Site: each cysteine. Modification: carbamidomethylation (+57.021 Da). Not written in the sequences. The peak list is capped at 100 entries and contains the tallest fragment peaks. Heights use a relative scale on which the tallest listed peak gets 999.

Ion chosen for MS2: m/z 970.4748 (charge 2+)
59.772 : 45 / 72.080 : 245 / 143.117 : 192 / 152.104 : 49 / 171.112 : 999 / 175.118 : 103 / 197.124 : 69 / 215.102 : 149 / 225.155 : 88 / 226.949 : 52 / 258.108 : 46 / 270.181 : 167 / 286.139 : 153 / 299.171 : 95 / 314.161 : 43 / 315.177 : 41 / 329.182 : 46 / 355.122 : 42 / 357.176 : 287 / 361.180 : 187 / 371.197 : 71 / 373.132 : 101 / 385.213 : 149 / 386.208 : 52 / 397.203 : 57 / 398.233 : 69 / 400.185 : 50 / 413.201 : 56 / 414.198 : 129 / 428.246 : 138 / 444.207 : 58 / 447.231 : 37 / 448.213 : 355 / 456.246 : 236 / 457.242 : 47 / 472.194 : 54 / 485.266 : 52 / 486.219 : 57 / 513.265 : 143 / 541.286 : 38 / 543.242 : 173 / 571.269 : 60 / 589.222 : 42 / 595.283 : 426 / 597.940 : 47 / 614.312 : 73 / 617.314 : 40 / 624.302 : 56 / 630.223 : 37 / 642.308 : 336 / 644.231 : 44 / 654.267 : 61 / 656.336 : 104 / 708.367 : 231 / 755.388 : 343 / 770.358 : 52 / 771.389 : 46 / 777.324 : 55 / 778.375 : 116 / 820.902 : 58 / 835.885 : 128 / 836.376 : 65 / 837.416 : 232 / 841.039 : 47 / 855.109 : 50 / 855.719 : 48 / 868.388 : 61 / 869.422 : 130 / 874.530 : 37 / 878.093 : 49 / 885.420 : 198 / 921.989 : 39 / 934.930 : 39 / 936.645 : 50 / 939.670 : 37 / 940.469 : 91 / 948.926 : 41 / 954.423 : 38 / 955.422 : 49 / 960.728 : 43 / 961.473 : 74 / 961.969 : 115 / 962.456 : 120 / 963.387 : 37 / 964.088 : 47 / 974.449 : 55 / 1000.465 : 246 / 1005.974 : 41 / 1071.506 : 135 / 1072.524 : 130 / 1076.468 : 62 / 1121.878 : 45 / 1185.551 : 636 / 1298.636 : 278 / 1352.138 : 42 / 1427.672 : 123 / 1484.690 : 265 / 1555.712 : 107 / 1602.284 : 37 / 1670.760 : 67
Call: AVVDAGEINAYEIFSGER
Posterior probability: 99%
Could also be: none close
Formula: C85H130N22O30 | Theoretical neutral mass: 1938.9323 Da | Intensity explained: 72% | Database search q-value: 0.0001 | Organism: Haloferax mediterranei | Precursor neutral mass: 1938.935 Da | Residues the ladder does not order: A1-V2, G16-E17
Fragment assignments:
72.08 imm(V)
143.12 a2
171.11 b2
175.12 y1
215.10 int VD
258.11 int AGE
270.18 b3
286.14 int VDA
299.17 int INA
357.18 int EIN
361.18 y3
373.13 int DAGE
385.21 b4
414.20 int GEIN
428.25 a5
448.21 y4
456.25 b5
513.27 b6
595.28 y5
614.31 a7
624.30 b7-18
642.31 b7
708.37 y6
755.39 b8
778.38 y14^2
835.89 y15^2
837.42 y7
869.42 b9
885.42 y16^2
940.47 b10
961.47 precursor-18^2
961.97 precursor-17^2
1000.47 y8
1071.51 y9
1185.55 y10
1298.64 y11
1427.67 y12
1484.69 y13
1555.71 y14
1670.76 y15

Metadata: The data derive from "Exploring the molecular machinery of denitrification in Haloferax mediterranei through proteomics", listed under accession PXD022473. The origin of the sample is Haloferax mediterranei ATCC 33500. Sample details: strain: R-4 (ATCC 33500); material: membrane fraction (detergent micelles); genotype: wild type; treatment: anaerobic with 50 mM nitrate (denitrifying); time: 6 days anaerobic incubation; medium: 20% salt water with 0.5% yeast extract; extract: Triton X-100 solubilised membrane proteins; method: reversed-phase peptide LC, positive ESI QTOF, Auto MS/MS. Peptides were generated by digestion with trypsin. Fragmentation type: CID.